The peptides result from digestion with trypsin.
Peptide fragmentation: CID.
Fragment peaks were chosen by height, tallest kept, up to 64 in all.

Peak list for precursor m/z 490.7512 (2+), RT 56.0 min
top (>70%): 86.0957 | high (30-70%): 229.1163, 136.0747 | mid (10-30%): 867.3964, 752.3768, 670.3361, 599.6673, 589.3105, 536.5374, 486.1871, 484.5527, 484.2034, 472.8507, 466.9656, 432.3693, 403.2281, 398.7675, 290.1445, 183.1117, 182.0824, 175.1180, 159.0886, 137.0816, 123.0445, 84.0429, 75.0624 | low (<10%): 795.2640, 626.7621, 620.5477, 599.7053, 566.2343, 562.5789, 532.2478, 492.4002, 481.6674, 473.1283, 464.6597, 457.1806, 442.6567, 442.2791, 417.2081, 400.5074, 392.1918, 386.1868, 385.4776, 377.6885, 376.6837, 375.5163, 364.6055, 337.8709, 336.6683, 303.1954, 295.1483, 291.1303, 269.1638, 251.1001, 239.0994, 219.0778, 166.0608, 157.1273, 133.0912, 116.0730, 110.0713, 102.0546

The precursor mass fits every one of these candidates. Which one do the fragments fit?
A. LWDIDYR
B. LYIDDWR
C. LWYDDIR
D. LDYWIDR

The answer is LDYWIDR, option D.

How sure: probable, 90%
Identified fragments:
- Imm-L/I, 86.0957
- Imm-Y, 136.0747
- y1, 175.1180
- b2, 229.1163
- y2, 290.1445
- y5++, 376.6837
- y3, 403.2281
- y4, 589.3105
- y5, 752.3768
- y6, 867.3964